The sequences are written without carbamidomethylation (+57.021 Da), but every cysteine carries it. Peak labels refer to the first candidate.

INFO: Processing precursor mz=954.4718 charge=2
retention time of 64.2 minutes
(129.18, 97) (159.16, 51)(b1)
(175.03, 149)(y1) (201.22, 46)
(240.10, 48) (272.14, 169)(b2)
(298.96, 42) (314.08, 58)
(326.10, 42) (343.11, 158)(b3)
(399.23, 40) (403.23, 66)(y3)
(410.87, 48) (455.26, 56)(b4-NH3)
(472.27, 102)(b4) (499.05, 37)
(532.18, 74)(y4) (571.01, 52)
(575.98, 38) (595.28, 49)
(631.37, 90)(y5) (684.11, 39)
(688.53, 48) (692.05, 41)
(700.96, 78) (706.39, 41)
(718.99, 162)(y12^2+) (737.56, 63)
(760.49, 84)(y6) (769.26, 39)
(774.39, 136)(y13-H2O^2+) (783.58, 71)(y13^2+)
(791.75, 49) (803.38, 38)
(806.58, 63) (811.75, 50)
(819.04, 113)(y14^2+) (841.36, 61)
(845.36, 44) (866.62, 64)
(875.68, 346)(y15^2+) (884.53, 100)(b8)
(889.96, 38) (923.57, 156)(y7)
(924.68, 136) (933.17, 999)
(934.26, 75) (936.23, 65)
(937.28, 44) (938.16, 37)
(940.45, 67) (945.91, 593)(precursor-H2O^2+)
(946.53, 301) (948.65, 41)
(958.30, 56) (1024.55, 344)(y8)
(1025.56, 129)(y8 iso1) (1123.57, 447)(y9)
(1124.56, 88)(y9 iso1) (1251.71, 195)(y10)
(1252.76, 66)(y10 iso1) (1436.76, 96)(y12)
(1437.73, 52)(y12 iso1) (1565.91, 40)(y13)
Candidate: [Carbamyl]-DLAEGQKVTYEVEIDR
Certainty: 85%
Could also be: none
Molecular formula: C81H130N22O31 | Bonds covered: 13 of 15 | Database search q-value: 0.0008 | Measured neutral mass: 1906.929 Da

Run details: The sample originates from Methylorubrum extorquens PA1. Conditions of this sample: strain: PA1; material: bacterial cells; setting: in planta (Arabidopsis thaliana phyllosphere). Proteins were digested with trypsin. The spectra come from Orbitrap Fusion, and fragmentation was by HCD. Fragment m/z values are accurate only to about 0.5.